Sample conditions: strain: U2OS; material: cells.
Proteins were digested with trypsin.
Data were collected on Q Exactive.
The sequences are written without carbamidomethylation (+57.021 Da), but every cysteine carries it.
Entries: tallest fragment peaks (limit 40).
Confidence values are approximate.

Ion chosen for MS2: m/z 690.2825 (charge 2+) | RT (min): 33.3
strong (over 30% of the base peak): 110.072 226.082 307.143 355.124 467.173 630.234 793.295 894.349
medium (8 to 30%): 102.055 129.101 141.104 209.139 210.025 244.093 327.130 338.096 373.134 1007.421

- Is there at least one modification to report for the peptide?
  No, none to report.

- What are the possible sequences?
  1. ENELTYYCCK (secure, 99%)

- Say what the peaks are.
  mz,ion
307.143,y2+
467.173,y3+
630.234,y4+
793.295,y5+
894.349,y6+
1007.421,y7+
244.093,b2+
373.134,b3+
129.101,y1-H2O+
226.082,b2-H2O+
355.124,b3-H2O+
102.055,a1+
327.130,internal-YY

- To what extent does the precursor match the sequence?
  Error -2.1 ppm vs. calculated m/z 690.2839.

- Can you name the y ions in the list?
  y2, y3, y4, y5, y6 and y7.

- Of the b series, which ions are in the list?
  b2 and b3.